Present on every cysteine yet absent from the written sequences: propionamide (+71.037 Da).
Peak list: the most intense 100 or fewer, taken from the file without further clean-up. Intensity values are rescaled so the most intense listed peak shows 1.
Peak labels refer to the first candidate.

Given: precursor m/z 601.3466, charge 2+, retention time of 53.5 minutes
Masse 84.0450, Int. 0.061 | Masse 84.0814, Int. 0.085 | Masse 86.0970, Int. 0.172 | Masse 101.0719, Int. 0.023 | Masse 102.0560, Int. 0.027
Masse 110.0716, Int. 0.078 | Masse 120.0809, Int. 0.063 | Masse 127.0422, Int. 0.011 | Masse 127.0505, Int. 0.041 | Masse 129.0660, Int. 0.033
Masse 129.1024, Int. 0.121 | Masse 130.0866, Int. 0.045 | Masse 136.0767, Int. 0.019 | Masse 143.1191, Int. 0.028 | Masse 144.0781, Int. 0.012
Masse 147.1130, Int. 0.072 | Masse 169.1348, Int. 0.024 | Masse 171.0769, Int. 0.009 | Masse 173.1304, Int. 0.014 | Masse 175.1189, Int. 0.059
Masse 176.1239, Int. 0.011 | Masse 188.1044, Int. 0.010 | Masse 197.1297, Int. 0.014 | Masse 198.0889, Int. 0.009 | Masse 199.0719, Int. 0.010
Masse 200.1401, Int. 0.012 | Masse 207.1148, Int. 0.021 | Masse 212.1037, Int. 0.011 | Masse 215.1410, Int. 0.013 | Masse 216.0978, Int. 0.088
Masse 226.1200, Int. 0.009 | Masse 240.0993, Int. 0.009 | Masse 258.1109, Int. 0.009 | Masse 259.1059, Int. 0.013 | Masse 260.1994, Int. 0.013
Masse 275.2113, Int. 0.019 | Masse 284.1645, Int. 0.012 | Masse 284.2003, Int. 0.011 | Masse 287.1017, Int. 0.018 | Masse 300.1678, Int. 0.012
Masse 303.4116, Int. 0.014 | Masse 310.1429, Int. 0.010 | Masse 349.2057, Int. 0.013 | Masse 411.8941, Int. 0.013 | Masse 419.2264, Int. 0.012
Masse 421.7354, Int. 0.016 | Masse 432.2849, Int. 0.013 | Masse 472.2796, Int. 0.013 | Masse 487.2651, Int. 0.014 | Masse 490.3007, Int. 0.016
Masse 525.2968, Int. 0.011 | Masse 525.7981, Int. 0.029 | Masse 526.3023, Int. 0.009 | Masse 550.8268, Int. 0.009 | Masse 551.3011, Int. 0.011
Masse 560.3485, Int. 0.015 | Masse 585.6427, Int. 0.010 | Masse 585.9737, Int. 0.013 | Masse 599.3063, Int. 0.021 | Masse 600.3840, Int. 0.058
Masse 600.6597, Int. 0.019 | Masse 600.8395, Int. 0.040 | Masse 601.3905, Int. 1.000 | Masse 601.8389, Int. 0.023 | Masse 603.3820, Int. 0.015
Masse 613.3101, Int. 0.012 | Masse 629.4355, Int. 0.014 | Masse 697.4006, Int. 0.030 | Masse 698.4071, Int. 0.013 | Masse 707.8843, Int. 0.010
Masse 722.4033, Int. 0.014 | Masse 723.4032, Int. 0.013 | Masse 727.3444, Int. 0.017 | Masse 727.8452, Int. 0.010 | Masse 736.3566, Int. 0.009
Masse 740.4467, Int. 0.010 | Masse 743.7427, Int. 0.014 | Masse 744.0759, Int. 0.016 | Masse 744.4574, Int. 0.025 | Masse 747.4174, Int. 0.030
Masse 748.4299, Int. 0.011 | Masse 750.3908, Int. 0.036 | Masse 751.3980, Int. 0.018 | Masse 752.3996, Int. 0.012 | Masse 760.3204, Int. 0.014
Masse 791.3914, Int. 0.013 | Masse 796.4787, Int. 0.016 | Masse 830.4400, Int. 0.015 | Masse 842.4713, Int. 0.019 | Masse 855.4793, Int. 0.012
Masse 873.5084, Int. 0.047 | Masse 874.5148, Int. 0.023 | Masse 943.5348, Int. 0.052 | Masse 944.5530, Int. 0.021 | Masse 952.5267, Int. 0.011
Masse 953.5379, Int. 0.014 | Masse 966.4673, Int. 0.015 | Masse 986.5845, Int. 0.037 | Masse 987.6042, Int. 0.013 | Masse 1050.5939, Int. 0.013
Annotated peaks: immonium L/I (86.0970) | y1-H2O (129.1024) | b2 (216.0978) | immonium K-NH3 (84.0814) | y1 (147.1130) | immonium E-H2O (84.0450) | y7 (873.5084) | y1-NH3 (130.0866) | y8 (986.5845) | immonium E (102.0560) | y6 (744.4574) | y7 13C (874.5148) | immonium Q (101.0719) | y2 (275.2113) | y5 (629.4355) | y7-H2O (855.4793) | a2 (188.1044) | b2-NH3 (199.0719) | y9++ (550.8268) | b2-H2O (198.0889)
Peptide call: TNIEDLQIKK, probability 99%
Modified residues: none | Formula: C52H92N14O18 | Calculated monoisotopic mass: 1200.6714 Da | Share of listed intensity explained: 27% | Source protein: Lysine-specific demethylase RSBN1L (RSBN1L, Q6PCB5) | Taxon: Homo sapiens | Residues the ladder does not order: L6-I8

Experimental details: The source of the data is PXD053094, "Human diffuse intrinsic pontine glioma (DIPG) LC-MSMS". The sample analysed here came from Homo sapiens. Experimental condition: material: anti-Flag immunoprecipitate from whole-cell lysate; extract: Flag affinity pull-down, SDS-PAGE gel bands. Enzymatic digestion was performed using trypsin. Setup: Q Exactive HF, HCD.